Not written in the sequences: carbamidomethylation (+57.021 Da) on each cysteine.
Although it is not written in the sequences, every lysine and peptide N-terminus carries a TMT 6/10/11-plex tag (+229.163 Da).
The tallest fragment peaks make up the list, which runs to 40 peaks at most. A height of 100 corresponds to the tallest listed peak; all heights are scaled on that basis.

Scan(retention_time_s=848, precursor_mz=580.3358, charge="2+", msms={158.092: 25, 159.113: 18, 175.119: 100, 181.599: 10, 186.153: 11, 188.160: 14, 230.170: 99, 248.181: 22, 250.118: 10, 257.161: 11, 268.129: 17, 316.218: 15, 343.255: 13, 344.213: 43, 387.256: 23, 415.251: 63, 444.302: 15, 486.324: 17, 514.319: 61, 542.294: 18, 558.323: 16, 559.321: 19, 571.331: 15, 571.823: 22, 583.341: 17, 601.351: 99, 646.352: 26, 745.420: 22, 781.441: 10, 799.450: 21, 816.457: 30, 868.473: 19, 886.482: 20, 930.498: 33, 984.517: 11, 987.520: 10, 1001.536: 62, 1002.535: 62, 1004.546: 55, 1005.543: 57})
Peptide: NAVSPTSVR (99%)
Modified residues: only the fixed ones | Chemical formula: C46[13C]4H87N14[15N]O16 | Protein match: Sidoreflexin (Sfxn2, A6JHN0) | Residues: 136-144 | Species: Rattus norvegicus | Neutral mass: 1158.657 Da
Marked peaks: 175.119 = y1 | 230.170 = cleaved tag | 601.351 = b4 | 415.251 = b2 | 514.319 = b3 | 344.213 = b1 | 816.457 = y8 | 646.352 = y6 | 158.092 = y1-NH3 | 387.256 = a2 | 571.823 = parent-NH3++ | 745.420 = y7 | 799.450 = b6 | 886.482 = b7 | 868.473 = b7-H2O | 559.321 = y5 | 542.294 = y5-NH3 | 486.324 = a3 | 583.341 = b4-H2O | 571.331 = parent-H2O++ | 316.218 = a1 | 257.161 = y2-NH3 | 781.441 = b6-H2O

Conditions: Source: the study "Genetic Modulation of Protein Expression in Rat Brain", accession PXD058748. Organism of origin: Rattus norvegicus. Recorded for this sample: material: whole brain. Proteolysis was carried out with trypsin. Note that the data were acquired on Orbitrap Fusion with HCD fragmentation.